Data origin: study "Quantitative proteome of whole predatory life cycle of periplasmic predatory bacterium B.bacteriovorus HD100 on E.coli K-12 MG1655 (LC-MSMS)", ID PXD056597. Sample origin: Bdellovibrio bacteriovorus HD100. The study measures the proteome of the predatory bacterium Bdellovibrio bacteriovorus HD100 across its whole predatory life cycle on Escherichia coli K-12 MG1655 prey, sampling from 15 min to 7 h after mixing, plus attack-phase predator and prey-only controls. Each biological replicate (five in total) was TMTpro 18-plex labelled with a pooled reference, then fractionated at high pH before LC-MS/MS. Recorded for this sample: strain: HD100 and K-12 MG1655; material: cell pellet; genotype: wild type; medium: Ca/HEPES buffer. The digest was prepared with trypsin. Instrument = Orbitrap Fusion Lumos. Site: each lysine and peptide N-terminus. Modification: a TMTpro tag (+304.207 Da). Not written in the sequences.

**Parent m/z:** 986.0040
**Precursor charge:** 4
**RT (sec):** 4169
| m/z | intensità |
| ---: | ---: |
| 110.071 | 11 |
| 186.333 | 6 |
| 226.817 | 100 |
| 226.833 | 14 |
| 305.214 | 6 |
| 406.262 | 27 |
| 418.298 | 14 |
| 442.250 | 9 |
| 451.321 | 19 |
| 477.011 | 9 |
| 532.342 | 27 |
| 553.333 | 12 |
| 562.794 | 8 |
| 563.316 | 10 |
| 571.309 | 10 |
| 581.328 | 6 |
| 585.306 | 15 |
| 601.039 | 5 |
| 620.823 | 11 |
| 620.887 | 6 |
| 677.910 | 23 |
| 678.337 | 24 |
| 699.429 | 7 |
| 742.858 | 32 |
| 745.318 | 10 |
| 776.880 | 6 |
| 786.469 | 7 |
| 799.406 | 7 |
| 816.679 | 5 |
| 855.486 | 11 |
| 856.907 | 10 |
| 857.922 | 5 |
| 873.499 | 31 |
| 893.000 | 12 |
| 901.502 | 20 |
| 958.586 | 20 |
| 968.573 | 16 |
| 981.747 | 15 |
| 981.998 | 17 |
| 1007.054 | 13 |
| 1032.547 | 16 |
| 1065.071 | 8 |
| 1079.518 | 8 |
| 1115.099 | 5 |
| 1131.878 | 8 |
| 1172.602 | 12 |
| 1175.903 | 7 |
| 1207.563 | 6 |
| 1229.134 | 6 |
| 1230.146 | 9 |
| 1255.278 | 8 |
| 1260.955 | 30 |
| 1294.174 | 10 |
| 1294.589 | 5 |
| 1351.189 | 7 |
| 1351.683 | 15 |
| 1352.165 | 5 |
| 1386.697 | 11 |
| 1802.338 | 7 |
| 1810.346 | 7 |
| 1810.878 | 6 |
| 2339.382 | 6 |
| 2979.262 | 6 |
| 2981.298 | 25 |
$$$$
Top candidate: INPGTNMHADEIDTDLDSDLDNEKEVK
Match probability: 99%
Close rivals: -
Elemental formula: C148[13C]21H273N37[15N]6O61S
Precursor error: +1.0 ppm
Matched intensity: 42%
Bonds covered: 15 of 26
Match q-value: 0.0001
Organism: Bdellovibrio bacteriovorus
Precursor neutral mass: 3939.987 Da
What each peak is:
451.321	y1
620.887	y5^2
677.910	y6^2
893.000	y10^2
1007.054	y12^2
1115.099	y14^2
1172.602	y15^2
1229.134	y16^2
1351.189	y18^2
1386.697	y19^2
418.298	b1
532.342	b2
901.502	b6
1032.547	b7
585.306	b8^2
620.823	b9^2
678.337	b10^2
742.858	b11^2
799.406	b12^2
856.907	b13^2
981.747	precursor-NH3^4
110.071	imm. H
305.214	intact tag
981.998	precursor-NH3^4 isotope
1351.683	y18^2 isotope